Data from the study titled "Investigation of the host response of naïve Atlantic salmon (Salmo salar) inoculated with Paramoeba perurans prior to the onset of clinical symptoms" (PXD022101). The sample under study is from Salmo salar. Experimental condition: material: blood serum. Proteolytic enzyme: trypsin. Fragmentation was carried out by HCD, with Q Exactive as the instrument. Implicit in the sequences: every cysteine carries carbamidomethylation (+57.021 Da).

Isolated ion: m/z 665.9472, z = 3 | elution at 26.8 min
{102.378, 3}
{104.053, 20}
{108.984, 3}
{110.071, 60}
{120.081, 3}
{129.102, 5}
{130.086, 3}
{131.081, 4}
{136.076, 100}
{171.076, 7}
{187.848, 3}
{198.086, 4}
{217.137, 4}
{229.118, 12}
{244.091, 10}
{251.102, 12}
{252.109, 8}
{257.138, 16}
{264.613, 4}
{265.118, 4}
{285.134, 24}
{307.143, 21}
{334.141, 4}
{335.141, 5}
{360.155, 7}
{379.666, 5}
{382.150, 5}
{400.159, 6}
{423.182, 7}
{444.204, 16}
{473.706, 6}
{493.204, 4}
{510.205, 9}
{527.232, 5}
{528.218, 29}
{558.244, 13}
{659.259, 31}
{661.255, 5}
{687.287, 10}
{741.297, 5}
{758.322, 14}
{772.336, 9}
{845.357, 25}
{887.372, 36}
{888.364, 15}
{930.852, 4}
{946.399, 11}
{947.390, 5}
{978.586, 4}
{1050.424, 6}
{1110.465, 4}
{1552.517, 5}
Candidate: HFN[Deamidated]QMLDYTSAENHCK - 0.95
Modifications: deamidation on N3
Calculated monoisotopic mass: 1994.8251 Da
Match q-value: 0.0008
Protein match: Lectin (LOC106597314, A0A1S3QVR5)
Protein positions: 56-71
Neutral mass: 1994.820 Da
Order not fixed by the main ion series: H1-F2, C15-K16
Interpreted peaks: {"imm. M": 104.053, "imm. H": 110.071, "imm. F": 120.081, "y1-H2O": 129.102, "y1-NH3": 130.086, "imm. Y": 136.076, "int(LD)": 229.118, "int(N[Deamidated]Q)": 244.091, "int(NH)": 252.109, "a2": 257.138, "b4(2+)": 264.613, "int(YT)": 265.118, "b2": 285.134, "y2": 307.143, "y5-H2O(2+)": 335.141, "int(MLD)": 360.155, "y6(2+)": 379.666, "b3-H2O": 382.150, "b3": 400.159, "y7(2+)": 423.182, "y3": 444.204, "y8(2+)": 473.706, "b4-H2O": 510.205, "b4": 528.218, "y4": 558.244, "b5": 659.259, "y5": 687.287, "y6-NH3": 741.297, "y6": 758.322, "b6": 772.336, "y7": 845.357, "b7": 887.372, "y8": 946.399, "b8": 1050.424}